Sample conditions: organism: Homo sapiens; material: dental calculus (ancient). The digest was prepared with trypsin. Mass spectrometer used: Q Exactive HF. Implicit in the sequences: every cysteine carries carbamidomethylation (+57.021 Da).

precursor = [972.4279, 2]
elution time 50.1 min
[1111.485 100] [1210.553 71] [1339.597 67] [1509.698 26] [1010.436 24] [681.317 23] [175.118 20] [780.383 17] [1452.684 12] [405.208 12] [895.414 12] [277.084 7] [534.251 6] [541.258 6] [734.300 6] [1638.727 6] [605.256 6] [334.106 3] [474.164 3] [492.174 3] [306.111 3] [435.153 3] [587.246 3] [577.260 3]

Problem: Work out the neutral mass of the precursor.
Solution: It is 1942.841 Da, since (m/z − 1.00728) × 2 gives that value.

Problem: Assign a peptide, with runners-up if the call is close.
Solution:
1. TGM[Oxidation]EGLEVTDDVFETER: secure

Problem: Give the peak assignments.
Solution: y1 (175.118); int M[Oxidation]E (277.084); b3 (306.111); int GM[Oxidation]E (334.106); y3 (405.208); b4 (435.153); b5-H2O (474.164); b5 (492.174); y4 (534.251); b6-CH4SO (541.258); a6 (577.260); b6-H2O (587.246); b6 (605.256); y5 (681.317); b7 (734.300); y6 (780.383); y7 (895.414); y8 (1010.436); y9 (1111.485); y10 (1210.553); y11 (1339.597); y12 (1452.684); y13 (1509.698); y14 (1638.727)

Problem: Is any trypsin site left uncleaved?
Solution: Count: 0.